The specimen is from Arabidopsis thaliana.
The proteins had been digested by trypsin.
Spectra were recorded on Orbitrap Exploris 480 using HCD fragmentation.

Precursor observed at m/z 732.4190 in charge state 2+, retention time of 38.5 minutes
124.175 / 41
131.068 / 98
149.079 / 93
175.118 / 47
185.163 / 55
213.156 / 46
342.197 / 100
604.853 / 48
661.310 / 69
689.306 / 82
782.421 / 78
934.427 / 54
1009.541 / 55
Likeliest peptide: LVEILNPNNKPGR
How sure: probable, 90%
Calculated monoisotopic mass: 1462.8256 Da; Explained intensity: 44%; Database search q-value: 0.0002; Precursor neutral mass: 1462.823 Da
What each peak is:
m/z 342.197: b3
m/z 782.421: y7
m/z 185.163: a2
m/z 1009.541: y9
m/z 175.118: y1
m/z 213.156: b2